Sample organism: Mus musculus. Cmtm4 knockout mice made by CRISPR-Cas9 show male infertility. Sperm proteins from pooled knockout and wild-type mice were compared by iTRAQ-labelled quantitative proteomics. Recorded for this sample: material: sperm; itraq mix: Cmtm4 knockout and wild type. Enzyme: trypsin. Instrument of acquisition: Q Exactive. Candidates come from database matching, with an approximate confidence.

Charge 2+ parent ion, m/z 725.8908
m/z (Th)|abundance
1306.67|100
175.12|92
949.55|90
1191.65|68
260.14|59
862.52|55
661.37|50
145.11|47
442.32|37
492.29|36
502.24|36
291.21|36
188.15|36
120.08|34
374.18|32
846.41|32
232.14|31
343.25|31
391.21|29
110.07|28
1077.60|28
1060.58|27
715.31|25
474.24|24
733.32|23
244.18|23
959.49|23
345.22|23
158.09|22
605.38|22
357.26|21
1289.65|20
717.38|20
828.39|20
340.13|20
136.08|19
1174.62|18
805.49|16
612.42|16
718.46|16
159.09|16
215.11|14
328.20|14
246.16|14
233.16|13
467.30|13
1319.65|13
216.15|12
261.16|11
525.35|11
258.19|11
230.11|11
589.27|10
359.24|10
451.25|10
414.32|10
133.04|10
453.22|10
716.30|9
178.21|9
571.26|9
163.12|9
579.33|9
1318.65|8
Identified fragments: 175.12 -> y1 +R, 232.14 -> y2 +G, 345.22 -> y3 +I, 492.29 -> y4 +F, 605.38 -> y5 +L, 718.46 -> y6 +L, 805.49 -> y7 +S, 862.52 -> y8 +G, 949.55 -> y9 +S, 1077.60 -> y10 +Q, 1191.65 -> y11 +N, 260.14 -> b1 +[iTRAQ4plex]-D, 374.18 -> b2 +N, 502.24 -> b3 +Q, 589.27 -> b4 +S, 733.32 -> b6 +GS, 846.41 -> b7 +L, 959.49 -> b8 +L, 158.09 -> y1-NH3, 215.11 -> y2-NH3, 328.20 -> y3-NH3, 1060.58 -> y10-NH3, 1174.62 -> y11-NH3, 571.26 -> b4-H2O, 715.31 -> b6-H2O, 716.30 -> b6-NH3, 828.39 -> b7-H2O, 474.24 -> a3, 717.38 -> p-NH3++, 233.16 -> int. LF-CO, 261.16 -> int. LF, 120.08 -> imm. F, 145.11 -> whole tag
Proposed peptide: [iTRAQ4plex]-DNQSGSLLFIGR
Assignment confidence: almost certain, 99%
Not ruled out: none close
Modifications: an iTRAQ 4-plex tag on the N-terminus
Monoisotopic mass: 1449.7698 Da
Matched intensity: 61%
Bond coverage: 11 of 11
Order not fixed by the main ion series: none